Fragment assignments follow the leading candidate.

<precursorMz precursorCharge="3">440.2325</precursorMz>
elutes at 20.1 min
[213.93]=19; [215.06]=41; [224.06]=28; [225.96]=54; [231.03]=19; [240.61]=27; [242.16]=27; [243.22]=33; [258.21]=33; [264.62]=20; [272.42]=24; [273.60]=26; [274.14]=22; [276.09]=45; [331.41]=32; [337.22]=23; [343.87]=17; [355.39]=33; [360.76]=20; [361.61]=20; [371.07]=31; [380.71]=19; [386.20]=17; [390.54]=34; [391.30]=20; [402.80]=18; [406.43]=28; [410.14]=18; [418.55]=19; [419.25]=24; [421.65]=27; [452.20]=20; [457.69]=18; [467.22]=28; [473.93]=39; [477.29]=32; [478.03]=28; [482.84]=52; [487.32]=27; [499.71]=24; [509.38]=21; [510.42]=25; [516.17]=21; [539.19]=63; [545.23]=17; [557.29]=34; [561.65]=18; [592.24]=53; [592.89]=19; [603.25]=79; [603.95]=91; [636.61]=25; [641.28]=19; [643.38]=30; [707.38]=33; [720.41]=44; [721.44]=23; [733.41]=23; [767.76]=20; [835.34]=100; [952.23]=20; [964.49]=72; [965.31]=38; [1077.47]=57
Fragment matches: y2 +EK (276.09) | y3 +N (390.54) | y4 +S (477.29) | y5 +D (592.24) | y6 +K (720.41) | y6²⁺ (360.76) | y7 +D (835.34) | y7²⁺ (418.55) | y8 +E (964.49) | y8²⁺ (482.84) | y9 +L (1077.47) | y9²⁺ (539.19) | y10²⁺ +K (603.25) | y10³⁺ (402.80) | b2 +LK (242.16) | b3 +L (355.39) | b7²⁺ (421.65) | b3-H2O (337.22) | y6+i (721.44) | y8+i (965.31)
Top candidate: LKLEDKDSNEK, probability 99%
Molecular formula: C55H95N15O22
Mass error: -1.5 ppm
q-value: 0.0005
Measured neutral mass: 1317.676 Da

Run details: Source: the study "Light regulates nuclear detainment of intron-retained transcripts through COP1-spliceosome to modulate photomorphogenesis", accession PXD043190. The sample was taken from Arabidopsis thaliana. Recorded for this sample: genotype: DCS6 overexpression (YFP tag); treatment: immunoprecipitation bait DCS6 (YFP tag). Digestion: trypsin. For these measurements the instrument was Orbitrap Fusion and fragmentation was done by HCD. Fragment tolerance: 0.5 m/z.